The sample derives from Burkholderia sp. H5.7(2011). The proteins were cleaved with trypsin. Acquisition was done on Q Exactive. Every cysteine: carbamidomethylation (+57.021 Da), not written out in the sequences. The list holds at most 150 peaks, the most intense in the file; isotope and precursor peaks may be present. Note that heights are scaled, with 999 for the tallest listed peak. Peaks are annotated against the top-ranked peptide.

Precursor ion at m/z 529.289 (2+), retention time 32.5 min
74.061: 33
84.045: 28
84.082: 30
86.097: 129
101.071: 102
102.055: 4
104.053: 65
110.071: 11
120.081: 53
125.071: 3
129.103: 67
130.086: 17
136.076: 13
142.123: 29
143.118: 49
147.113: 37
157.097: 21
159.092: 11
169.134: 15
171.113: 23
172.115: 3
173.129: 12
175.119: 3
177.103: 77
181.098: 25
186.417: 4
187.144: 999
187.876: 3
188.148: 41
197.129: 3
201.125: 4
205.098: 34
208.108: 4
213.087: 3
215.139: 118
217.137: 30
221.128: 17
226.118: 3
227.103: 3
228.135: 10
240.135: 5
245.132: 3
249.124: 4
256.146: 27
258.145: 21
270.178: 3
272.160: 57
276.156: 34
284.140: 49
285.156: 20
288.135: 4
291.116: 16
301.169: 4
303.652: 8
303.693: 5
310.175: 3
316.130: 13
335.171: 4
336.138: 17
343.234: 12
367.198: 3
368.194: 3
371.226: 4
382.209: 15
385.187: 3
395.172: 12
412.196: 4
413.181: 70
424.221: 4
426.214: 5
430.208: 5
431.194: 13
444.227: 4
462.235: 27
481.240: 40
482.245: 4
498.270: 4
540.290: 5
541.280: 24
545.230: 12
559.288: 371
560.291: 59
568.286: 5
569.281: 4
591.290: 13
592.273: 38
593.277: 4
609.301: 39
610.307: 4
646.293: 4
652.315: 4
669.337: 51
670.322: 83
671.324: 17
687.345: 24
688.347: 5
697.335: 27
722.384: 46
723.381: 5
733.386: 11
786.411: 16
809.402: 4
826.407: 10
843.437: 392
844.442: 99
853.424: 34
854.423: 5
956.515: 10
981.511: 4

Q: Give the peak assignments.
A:
147.113 y1
276.156 y2
462.235 y3
559.288 y4
687.345 y5
786.411 y6
843.437 y7
956.515 y8
215.139 b2
272.160 b3
371.226 b4
129.103 y1-18
130.086 y1-17
258.145 y2-18
444.227 y3-18
541.280 y4-18
669.337 y5-18
670.322 y5-17
335.171 y5-18(2+)
826.407 y7-17
197.129 b2-18
74.061 a1
187.144 a2
343.234 a4
143.118 int IG-28
157.097 int GV
171.113 int IG
226.118 int QP
228.135 int VQ
256.146 int PW-28
284.140 int PW
285.156 int GVQ
288.135 int WE-28
316.130 int WE
382.209 int GVQP
395.172 int PWE-18
412.196 int QPW
413.181 int PWE
84.045 E-18 immonium
84.082 K-17 immonium
86.097 L/I immonium
101.071 Q immonium
102.055 E immonium
159.092 W immonium
172.115 int IG isotope
188.148 a2 isotope
560.291 y4 isotope
671.324 y5-17 isotope
688.347 y5 isotope
844.442 y7 isotope

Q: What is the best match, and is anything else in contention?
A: {"TIGVQPWEK": 0.99}

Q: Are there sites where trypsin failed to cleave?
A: Missed sites: 0.

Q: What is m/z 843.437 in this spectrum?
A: The m/z 843.437 peak is y7, meaning the last 7 residues (GVQPWEK), charge 1+.

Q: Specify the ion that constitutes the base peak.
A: Peak at m/z 187.144, assigned a2: the first 2 residues (TI), charge 1+, minus CO.

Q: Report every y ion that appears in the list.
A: y1, y2, y3, y4, y5, y6, y7 and y8.